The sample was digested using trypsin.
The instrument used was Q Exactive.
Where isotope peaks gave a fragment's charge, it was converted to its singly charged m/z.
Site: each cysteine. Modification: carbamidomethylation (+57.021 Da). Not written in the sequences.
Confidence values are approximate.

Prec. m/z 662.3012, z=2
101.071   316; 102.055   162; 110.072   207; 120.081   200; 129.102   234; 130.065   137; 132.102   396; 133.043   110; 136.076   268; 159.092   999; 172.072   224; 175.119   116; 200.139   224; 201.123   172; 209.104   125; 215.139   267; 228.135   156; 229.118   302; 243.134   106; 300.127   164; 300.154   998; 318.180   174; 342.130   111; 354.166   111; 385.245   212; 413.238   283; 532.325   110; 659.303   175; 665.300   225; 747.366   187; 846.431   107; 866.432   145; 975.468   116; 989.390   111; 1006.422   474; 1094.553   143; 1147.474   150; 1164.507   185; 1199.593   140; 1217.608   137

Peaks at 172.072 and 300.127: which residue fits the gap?
The interval measures 128.055 and matches glutamine (Q), residue mass 128.059.

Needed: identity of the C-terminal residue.
Leucine or isoleucine, symbol L/I.

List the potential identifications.
GNQVEHPDEWL 0.99

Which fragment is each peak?
y1 132.102; y2 318.180; y5 659.303; b2 172.072; b3 300.127; b6 665.300; b9 1006.422; b9-17 989.390; internal-PDE 342.130; imm. Q 101.071; imm. E 102.055; imm. H 110.072; imm. W 159.092

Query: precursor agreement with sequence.
Calculated m/z: 662.3018; error: -1.0 ppm.

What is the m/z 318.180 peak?
m/z 318.180 represents y2, namely the last 2 residues (WL), charge 1+.

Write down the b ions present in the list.
b2, b3, b6 and b9.